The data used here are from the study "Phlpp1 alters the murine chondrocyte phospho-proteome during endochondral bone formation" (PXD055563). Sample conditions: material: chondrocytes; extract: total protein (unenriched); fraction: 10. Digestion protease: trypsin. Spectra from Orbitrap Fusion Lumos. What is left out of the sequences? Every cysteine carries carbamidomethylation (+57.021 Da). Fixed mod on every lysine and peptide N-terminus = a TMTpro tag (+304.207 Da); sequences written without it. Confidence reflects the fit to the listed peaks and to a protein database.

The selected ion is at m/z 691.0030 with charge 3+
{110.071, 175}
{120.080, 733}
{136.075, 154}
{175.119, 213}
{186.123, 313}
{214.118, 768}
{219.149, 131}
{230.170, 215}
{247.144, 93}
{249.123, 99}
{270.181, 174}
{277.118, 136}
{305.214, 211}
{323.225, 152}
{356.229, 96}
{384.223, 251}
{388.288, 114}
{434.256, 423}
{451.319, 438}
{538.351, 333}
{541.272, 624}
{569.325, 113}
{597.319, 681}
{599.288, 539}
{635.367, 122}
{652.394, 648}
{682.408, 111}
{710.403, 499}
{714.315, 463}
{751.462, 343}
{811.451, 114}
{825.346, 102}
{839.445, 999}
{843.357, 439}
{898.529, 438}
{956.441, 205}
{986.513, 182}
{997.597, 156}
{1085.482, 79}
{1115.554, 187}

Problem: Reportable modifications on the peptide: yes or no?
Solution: Yes, it carries deamidation on N9.

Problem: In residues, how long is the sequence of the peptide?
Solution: It has 14 residues.

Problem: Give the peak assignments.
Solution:
* 110.071 = imm. H
* 120.080 = imm. F
* 136.075 = imm. Y
* 175.119 = y(1)
* 249.123 = int EF-CO
* 277.118 = int EF
* 305.214 = intact tag
* 434.256 = b(1)
* 569.325 = a(2)
* 597.319 = b(2)
* 599.288 = y(5)
* 682.408 = a(3)
* 710.403 = b(3)
* 714.315 = y(6)
* 811.451 = a(4)
* 825.346 = y(7)-H2O
* 839.445 = b(4)
* 843.357 = y(7)
* 956.441 = y(8)
* 986.513 = b(5)
* 1085.482 = y(9)
* 1115.554 = b(6)

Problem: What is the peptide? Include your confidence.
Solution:
#1 EYLEFEIEN(+0.98)GTHER: 99%

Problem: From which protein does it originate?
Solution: Pre-mRNA-processing factor 39 (Prpf39, Q8K2Z2), residues 356 to 369.